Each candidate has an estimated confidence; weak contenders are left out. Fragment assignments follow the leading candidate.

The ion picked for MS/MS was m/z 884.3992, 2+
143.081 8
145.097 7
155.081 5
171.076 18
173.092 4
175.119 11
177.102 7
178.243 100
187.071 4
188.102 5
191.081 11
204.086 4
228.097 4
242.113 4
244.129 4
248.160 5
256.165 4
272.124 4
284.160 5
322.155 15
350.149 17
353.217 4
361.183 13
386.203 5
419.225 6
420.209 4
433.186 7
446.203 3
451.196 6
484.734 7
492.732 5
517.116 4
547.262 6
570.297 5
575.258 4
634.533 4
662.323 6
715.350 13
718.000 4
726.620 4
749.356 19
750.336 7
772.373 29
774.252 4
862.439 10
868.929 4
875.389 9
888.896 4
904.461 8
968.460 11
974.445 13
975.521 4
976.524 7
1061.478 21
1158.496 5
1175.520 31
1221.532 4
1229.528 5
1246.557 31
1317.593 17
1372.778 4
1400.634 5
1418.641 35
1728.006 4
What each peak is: 175.119 = y1 +R, 361.183 = y3 +GE, 547.262 = y4 +W, 715.350 = y6 +PA, 772.373 = y7 +G, 974.445 = y8 +W[Oxidation], 1061.478 = y9 +S, 1175.520 = y10 +N, 1246.557 = y11 +A, 1317.593 = y12 +A, 1418.641 = y13 +T, 350.149 = b2 +YW, 451.196 = b3 +T, 1221.532 = b11, 1158.496 = y10-NH3, 1229.528 = y11-NH3, 1400.634 = y13-H2O, 433.186 = b3-H2O, 575.258 = b5-H2O, 322.155 = a2, 875.389 = p-H2O 2+, 143.081 = int AA, 145.097 = int TA-CO, 155.081 = int GP, 173.092 = int TA, 187.071 = int GE, 244.129 = int TAA
Rank 1: YWTAANSW[Oxidation]GPAWGER, 90%
Modified residues: oxidation on W8
Bond coverage: 11 of 14
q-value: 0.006
Protein: Tubulointerstitial nephritis antigen-like (TINAGL1, Q9GZM7)
Location: 420-434
Protein's organism: Homo sapiens
Observed mass: 1766.784 Da
Stretches of unproven order: Y1-W2, P10-A11, G13-E14

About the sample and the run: Material from Homo sapiens was analysed. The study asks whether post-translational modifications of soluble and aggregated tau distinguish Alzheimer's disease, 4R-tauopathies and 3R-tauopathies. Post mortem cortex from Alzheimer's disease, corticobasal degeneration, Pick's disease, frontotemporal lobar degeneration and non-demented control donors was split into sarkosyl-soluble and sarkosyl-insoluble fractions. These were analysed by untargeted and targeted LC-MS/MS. Experimental condition: material: post mortem brain cortex. Proteins were subjected to digestion with trypsin. Fragmentation was carried out by HCD, with Orbitrap Fusion Lumos as the instrument.